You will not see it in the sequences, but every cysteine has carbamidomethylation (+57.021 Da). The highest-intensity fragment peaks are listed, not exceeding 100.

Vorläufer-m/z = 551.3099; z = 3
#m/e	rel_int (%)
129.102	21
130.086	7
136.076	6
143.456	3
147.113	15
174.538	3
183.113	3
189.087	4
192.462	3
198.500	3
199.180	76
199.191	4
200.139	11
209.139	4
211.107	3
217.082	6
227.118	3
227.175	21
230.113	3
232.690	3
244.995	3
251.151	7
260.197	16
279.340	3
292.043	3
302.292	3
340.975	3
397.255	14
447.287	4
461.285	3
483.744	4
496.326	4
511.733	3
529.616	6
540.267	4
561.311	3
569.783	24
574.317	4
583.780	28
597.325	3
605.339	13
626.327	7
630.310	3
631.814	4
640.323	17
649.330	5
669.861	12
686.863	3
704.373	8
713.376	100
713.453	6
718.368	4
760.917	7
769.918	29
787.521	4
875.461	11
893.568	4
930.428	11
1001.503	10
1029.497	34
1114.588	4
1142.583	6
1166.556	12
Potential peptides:
1) LLSESNDRLQVHLK (99%)
Precursor error: +1.5 ppm | Matched intensity: 56% | Backbone bonds with an ion: 9 of 13 | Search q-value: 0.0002 | Organism: Trichoplusia ni | Order taken from the database: S5-D7, R8-Q10
Marked peaks: 129.102 y1-H2O; 130.086 y1-NH3; 147.113 y1; 189.087 int(SE-CO); 199.180 a2; 217.082 int(SE); 227.175 b2; 251.151 int(HL); 260.197 y2; 397.255 y3; 447.287 y7++; 496.326 y4; 605.339 y10++; 669.861 y11++; 704.373 y12-H2O++; 713.376 y12++; 760.917 y13-H2O++; 769.918 y13++; 893.568 y7

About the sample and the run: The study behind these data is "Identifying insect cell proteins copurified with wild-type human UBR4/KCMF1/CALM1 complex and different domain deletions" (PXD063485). The analysed material came from Trichoplusia ni. Experimental condition: strain: High Five cells; material: purified recombinant human UBR4/KCMF1/CALM1 complex with copurified insect proteins; extract: HisTrap affinity and size-exclusion purification. Protease: trypsin. Instrument: Orbitrap Exploris 480; fragmentation: HCD.